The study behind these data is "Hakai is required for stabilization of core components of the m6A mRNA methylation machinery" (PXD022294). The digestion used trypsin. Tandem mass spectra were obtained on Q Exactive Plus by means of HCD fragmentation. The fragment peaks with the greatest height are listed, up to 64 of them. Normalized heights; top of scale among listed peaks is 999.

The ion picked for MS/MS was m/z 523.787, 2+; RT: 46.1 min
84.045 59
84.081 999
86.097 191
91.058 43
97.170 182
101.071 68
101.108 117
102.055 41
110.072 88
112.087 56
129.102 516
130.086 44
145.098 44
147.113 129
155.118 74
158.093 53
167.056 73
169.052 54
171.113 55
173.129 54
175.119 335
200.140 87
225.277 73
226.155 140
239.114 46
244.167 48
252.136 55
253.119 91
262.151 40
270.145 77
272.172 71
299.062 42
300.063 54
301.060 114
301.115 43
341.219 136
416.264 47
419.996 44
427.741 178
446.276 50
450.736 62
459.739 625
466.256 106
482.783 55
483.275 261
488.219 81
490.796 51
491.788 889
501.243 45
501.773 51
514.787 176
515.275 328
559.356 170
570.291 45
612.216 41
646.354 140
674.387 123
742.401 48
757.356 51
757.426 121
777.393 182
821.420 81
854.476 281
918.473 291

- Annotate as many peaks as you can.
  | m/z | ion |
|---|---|
| 84.081 | immonium K-NH3 |
| 491.788 | precursor-CH4SO++ |
| 459.739 | y8++ |
| 175.119 | y1 |
| 515.275 | precursor-NH3++ |
| 918.473 | y8 |
| 854.476 | y8-CH4SO |
| 86.097 | immonium L/I |
| 427.741 | y8-CH4SO++ |
| 514.787 | precursor-H2O++ |
| 559.356 | y5 |
| 226.155 | b2 |
| 674.387 | y6 |
| 757.426 | y7-CH4SO |
| 101.108 | a1 |
| 821.420 | y7 |
| 488.219 | b4 |
| 450.736 | y8-H2O++ |
| 112.087 | immonium R-NH3 |
| 158.093 | y1-NH3 |
| 446.276 | y4 |

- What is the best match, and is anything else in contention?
  KPM[Oxidation]DLGTIR 0.99

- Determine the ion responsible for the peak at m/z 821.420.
  The identity of the m/z 821.420 peak is y7: the last 7 residues (MDLGTIR), charge 1+.

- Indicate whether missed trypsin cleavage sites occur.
  No.

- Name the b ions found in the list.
  b2 and b4.